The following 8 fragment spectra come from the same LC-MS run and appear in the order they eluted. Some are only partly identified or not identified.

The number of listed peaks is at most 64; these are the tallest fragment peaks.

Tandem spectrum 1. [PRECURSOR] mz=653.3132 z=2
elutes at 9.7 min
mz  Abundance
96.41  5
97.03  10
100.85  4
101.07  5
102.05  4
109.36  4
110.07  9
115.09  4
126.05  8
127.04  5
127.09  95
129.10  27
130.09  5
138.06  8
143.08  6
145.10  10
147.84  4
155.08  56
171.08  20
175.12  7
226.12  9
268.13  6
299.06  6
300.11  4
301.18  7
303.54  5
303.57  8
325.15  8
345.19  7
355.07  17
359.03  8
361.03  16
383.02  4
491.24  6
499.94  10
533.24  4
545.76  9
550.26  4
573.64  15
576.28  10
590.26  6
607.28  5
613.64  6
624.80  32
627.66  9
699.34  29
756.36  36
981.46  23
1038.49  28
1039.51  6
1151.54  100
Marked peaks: imm. Q at 101.07, a2 at 127.09, internal-P[+15.9949]G-CO at 143.08, b2 at 155.08, internal-P[+15.9949]G at 171.08, y1 at 175.12, internal-PQ at 226.12, b3 at 268.13, b4 at 325.15, y3 at 345.19, y10^2 at 491.24, b6-NH3 at 533.24, b6 at 550.26, y12^2 at 576.28, b7-NH3 at 590.26, b7 at 607.28, y13^2 at 624.80, y7 at 699.34, y8 at 756.36, y10 at 981.46, y11 at 1038.49, y12 at 1151.54
Proposed sequence: GPP[+15.9949]GPQGPP[+15.9949]GSP[+15.9949]GR [0.70]

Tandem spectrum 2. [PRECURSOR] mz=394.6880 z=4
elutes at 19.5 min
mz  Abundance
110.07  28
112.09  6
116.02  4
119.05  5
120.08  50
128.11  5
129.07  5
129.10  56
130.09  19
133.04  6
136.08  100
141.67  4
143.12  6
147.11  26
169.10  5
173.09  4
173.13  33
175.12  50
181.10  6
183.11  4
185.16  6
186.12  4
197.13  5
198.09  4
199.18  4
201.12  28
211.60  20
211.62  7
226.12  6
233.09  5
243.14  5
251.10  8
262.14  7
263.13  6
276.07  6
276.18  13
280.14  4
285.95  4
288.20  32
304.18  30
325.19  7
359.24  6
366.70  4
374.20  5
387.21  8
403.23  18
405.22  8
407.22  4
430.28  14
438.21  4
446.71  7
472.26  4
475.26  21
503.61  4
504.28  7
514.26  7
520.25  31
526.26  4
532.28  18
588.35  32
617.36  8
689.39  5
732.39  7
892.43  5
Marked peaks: imm. R-NH3 at 112.09, imm. F at 120.08, y1-H2O at 129.10, y1-NH3 at 130.09, imm. C(cam) at 133.04, imm. Y at 136.08, y1 at 147.11, y2 at 262.14, a2 at 276.18, b2 at 304.18, y6^2 at 366.70, b3-H2O at 387.21, b3 at 405.22, y7-NH3^2 at 438.21, y7^2 at 446.71, y4 at 504.28, b4 at 520.25, y5 at 617.36, y6 at 732.39, y7 at 892.43
Proposed sequence: RFTDYC[+57.0215]DLNKDK at M+1 [0.99]
Calculated monoisotopic mass: 1573.7195 Da
Order taken from the database: R1-F2, N9-K10

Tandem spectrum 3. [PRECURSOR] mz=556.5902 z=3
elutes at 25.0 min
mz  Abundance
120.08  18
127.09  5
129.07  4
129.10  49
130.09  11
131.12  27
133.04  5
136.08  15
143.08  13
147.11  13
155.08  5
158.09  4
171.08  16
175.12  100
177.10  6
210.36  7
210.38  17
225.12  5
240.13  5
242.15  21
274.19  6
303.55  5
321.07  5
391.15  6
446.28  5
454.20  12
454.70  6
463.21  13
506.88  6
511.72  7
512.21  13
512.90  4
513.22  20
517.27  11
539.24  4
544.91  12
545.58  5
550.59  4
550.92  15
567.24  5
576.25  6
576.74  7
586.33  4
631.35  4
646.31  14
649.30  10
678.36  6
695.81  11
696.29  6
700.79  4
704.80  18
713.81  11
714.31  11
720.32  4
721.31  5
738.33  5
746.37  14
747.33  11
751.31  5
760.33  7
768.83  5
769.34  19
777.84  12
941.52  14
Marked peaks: y1-NH3 at 158.09, y1 at 175.12, b2-NH3 at 225.12, b2 at 242.15, b6^2 at 391.15, b8^2 at 511.72, y4 at 517.27, parent-H2O^3 at 550.59, parent-NH3^3 at 550.92, b9-H2O^2 at 567.24, b9^2 at 576.25, b9^2 M+1 at 576.74, y5 at 646.31, y10^2 at 649.30, y11-H2O^2 at 704.80, y11^2 at 713.81, y11^2 M+1 at 714.31, b12-H2O^2 at 738.33, b12^2 at 747.33, y12-H2O^2 at 768.83, y12-NH3^2 at 769.34, y12^2 at 777.84
Proposed sequence: LQEKEDLQELNDR and a calcium ion in place of two protons (+37.947 Da), position not fixed by the fragments [0.90]

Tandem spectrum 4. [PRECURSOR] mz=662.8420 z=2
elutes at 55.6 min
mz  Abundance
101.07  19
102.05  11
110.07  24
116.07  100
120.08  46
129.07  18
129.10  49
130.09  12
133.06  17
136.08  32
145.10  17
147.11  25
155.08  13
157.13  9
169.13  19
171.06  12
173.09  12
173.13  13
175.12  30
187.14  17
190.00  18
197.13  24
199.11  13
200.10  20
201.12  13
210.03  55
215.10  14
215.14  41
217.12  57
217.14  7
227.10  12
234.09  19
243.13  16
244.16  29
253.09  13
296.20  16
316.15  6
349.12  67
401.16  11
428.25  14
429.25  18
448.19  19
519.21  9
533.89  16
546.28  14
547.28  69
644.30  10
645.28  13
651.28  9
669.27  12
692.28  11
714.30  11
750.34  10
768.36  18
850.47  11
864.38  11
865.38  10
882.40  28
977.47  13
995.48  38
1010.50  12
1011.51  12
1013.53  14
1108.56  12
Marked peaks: a1 at 102.05, imm. H at 110.07, y1 at 116.07, y2-H2O at 199.11, y2 at 217.12, b3 at 316.15, b10-NH3^2 at 546.28, b6-H2O at 651.28, b7-H2O at 750.34, b7 at 768.36, b8-H2O at 864.38, b8-NH3 at 865.38, b8 at 882.40, b9-H2O at 977.47, b9 at 995.48, b10 at 1108.56
Proposed sequence: ESVTDHVNLITP [0.99]
Calculated monoisotopic mass: 1323.6670 Da
Precursor mass error: +1.8 ppm
Specificity: one end was not made by the enzyme
Order taken from the database: E1-V3, T4-V7

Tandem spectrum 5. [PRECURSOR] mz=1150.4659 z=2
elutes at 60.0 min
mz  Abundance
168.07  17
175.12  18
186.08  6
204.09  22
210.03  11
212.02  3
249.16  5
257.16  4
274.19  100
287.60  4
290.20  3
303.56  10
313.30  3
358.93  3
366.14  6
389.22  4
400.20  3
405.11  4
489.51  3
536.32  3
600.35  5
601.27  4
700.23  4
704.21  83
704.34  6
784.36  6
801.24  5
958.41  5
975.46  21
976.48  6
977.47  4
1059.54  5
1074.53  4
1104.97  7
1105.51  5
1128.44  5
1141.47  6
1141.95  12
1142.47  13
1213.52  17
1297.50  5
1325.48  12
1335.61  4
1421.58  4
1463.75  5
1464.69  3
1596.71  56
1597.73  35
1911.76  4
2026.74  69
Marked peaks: y1 at 175.12, y2-NH3 at 257.16, y2 at 274.19, internal-C[+57.0215]ED at 405.11, b5 at 704.21, y8 at 975.46, y9 at 1074.53, parent-H2O^2 at 1141.47, parent-NH3^2 at 1141.95, b11 at 1325.48, y11 at 1335.61, y14 at 1596.71, b17 at 2026.74
Proposed sequence: C[+39.9949]RC[+57.0215]EDGGFTC[+57.0215]VPLC[+57.0215]SEDVR [0.35]

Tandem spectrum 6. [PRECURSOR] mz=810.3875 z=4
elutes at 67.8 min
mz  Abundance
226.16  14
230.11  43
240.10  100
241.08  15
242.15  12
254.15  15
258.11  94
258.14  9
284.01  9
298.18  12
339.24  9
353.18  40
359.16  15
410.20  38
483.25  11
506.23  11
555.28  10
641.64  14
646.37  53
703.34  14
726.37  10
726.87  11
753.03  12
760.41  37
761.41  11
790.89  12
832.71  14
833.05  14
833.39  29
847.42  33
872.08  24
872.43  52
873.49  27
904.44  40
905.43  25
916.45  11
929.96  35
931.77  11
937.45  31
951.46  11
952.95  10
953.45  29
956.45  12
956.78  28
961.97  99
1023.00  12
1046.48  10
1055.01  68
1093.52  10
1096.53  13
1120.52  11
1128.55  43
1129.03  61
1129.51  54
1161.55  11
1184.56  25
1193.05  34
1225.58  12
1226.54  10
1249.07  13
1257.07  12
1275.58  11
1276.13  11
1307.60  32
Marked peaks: a2 at 230.11, b2-H2O at 240.10, b2-NH3 at 241.08, internal-QL at 242.15, internal-GPV at 254.15, b2 at 258.11, internal-PVT at 298.18, b3-H2O at 353.18, internal-TQE at 359.16, b4-H2O at 410.20, internal-TQEF at 506.23, internal-PVTQE at 555.28, y16^3 at 641.64, y12^2 at 726.37, y12^2 M+1 at 726.87, y13^2 at 790.89, y14^2 at 847.42, y21^3 at 872.08, y15^2 at 904.44, y16-CH4SO^2 at 929.96, y23^3 at 937.45, y16-H2O^2 at 952.95, y16-NH3^2 at 953.45, y24^3 at 956.45, y24^3 M+1 at 956.78, y16^2 at 961.97, y17-CH4SO^2 at 1023.00, y17-NH3^2 at 1046.48, y17^2 at 1055.01, y9 at 1093.52, y18-CH4SO^2 at 1096.53, y18^2 at 1128.55, b19-NH3^2 at 1129.03, y19-NH3^2 at 1184.56, y19^2 at 1193.05, y20^2 at 1257.07, y21^2 at 1307.60
Proposed sequence: EQLGPVTQEFWDNLEKETEGLRQEM[+15.9949]SK at M+1 [0.80]; or EQLGPVTQ[+0.9840]EFWDNLEKETEGLRQEM[+15.9949]SK [0.05]

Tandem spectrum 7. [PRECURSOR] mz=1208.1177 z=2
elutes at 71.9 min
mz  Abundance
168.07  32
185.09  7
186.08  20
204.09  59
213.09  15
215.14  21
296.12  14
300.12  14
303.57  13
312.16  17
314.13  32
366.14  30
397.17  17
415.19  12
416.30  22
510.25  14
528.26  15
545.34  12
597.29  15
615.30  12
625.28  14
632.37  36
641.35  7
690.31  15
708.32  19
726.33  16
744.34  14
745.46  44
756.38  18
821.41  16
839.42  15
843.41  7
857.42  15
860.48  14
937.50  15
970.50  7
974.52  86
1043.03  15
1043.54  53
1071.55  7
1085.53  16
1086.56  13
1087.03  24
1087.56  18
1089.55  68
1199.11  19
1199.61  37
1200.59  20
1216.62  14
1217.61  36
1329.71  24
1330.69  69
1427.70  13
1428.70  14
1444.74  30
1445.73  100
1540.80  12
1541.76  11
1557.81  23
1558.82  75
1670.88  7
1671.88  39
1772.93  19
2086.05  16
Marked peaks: internal-SP at 185.09, internal-PD at 213.09, a2 at 215.14, internal-PDT-H2O at 296.12, internal-SPD at 300.12, b3-H2O at 312.16, internal-PDT at 314.13, y3 at 416.30, internal-PDTTL at 528.26, y4 at 545.34, b6-H2O at 625.28, y5 at 632.37, internal-PDTTLL at 641.35, b7-H2O at 726.33, b7 at 744.34, y6 at 745.46, b8-H2O at 839.42, b8 at 857.42, y7 at 860.48, y16^2 at 937.50, b9 at 970.50, y8 at 974.52, y18^2 at 1043.54, y9-H2O at 1071.55, b10 at 1085.53, y19^2 at 1087.03, y9 at 1089.55, parent-H2O^2 at 1199.11, parent-NH3^2 at 1199.61, y10-NH3 at 1200.59, y10 at 1217.61, y11 at 1330.69, y12-H2O at 1427.70, y12-NH3 at 1428.70, y12 at 1445.73, y13-H2O at 1540.80, y13-NH3 at 1541.76, y13 at 1558.82, y14 at 1671.88, y15 at 1772.93, y18 at 2086.05
Proposed sequence: EISPDTTLLDLQN[+0.9840]NDISELRK [0.98]
Calculated monoisotopic mass: 2414.2177 Da
Precursor mass error: +1.3 ppm
Order taken from the database: E1-I2, P4-D5, L19-K21

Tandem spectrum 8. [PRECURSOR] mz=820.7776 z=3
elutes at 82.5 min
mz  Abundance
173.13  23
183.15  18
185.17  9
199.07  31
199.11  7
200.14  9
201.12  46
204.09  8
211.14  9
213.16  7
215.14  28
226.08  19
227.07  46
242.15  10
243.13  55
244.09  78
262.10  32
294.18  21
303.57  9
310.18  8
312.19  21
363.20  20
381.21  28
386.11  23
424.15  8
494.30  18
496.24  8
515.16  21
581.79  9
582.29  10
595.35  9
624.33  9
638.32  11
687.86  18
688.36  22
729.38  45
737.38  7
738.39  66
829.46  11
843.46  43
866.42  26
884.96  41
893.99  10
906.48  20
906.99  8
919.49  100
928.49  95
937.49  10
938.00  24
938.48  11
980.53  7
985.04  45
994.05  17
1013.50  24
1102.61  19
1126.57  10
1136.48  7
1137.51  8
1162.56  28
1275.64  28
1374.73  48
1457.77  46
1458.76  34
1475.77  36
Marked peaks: a2 at 173.13, internal-PL-CO at 183.15, internal-IV-CO at 185.17, internal-TP at 199.11, b2 at 201.12, internal-PL at 211.14, internal-IV at 213.16, internal-LT at 215.14, internal-LQ at 242.15, internal-IE at 243.13, y2-H2O at 244.09, y2 at 262.10, internal-TPL-H2O at 294.18, internal-TPL at 312.19, b10^2 at 581.79, b11^2 at 638.32, b12^2 at 687.86, b12^2 M+1 at 688.36, b13-H2O^2 at 729.38, b13^2 at 738.39, b15^2 at 843.46, b16-H2O^2 at 884.96, b16^2 at 893.99, b17-H2O^2 at 928.49, b17^2 at 937.49, b18-H2O^2 at 985.04, b18^2 at 994.05, b10 at 1162.56, b11 at 1275.64, b12 at 1374.73, b13-H2O at 1457.77, b13-NH3 at 1458.76, b13 at 1475.77
Proposed sequence: SILQMSLDHHIVTPLTSLVIEN [0.90]
Calculated monoisotopic mass: 2459.3094 Da
Precursor mass error: +0.6 ppm
Specificity: one end was not made by the enzyme
Order taken from the database: S1-I2, L3-H10, P14-L15, V19-I20, E21-N22

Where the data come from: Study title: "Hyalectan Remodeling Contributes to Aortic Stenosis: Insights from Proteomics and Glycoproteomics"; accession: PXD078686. The origin of the sample is Homo sapiens. Proteolysis: trypsin. Instrument = Q Exactive HF; fragmentation = HCD.